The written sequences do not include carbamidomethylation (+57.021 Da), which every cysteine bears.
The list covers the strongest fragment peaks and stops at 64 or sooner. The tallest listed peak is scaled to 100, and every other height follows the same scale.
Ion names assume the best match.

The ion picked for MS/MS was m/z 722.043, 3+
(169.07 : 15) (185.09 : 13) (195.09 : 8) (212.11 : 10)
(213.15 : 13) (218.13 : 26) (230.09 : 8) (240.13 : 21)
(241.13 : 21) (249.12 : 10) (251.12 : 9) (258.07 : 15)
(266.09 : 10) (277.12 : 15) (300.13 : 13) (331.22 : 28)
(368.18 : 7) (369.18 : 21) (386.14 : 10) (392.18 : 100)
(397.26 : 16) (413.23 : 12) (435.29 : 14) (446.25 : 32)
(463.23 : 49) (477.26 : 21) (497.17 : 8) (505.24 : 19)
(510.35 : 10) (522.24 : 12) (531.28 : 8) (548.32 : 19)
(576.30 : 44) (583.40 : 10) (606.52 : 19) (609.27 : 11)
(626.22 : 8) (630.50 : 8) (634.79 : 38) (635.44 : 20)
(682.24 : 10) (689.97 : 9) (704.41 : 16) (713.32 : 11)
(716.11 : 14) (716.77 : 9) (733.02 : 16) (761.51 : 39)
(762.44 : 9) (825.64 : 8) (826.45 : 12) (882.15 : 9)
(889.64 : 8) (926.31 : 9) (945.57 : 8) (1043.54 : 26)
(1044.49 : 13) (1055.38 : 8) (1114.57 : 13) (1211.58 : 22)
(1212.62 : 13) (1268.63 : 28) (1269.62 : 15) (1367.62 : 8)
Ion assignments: 1043.54: y9, 522.24: y9++, 1114.57: y10, 1211.58: y11, 606.52: y11++, 1268.63: y12, 634.79: y12++, 1367.62: y13, 733.02: y14++, 761.51: y15++, 826.45: y16++, 258.07: b2, 386.14: b3, 266.09: y2-H2O, 630.50: y18-H2O+++, 240.13: b2-H2O, 241.13: b2-NH3, 368.18: b3-H2O, 369.18: b3-NH3, 497.17: b4-NH3, 682.24: b6-H2O, 230.09: a2, 716.11: precursor-H2O+++, 1044.49: y9 M+1, 1212.62: y11 M+1, 1269.62: y12 M+1
Proposed sequence: QEQQEGPVGPAPSR[Label:13C(6)15N(4)]PALQEK[Label:13C(6)15N(2)]
Assignment confidence: near certain, 98%
Monoisotopic mass: 2163.1039 Da | Share of listed intensity explained: 39% | Bonds covered: 10 of 19 | Source protein: ATP-dependent RNA helicase DDX54 (DDX54, Q8TDD1) | Protein positions: 612-631 | Species: Homo sapiens | Precursor neutral mass: 2163.107 Da | Order not fixed by the main ion series: Q1-E2, P12-K20

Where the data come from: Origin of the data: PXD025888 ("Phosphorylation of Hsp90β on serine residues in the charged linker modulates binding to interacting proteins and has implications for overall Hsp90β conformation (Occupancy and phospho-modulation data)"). Organism: Homo sapiens. Instrument for these spectra: Orbitrap Fusion. Fragment tolerance: 0.5 m/z.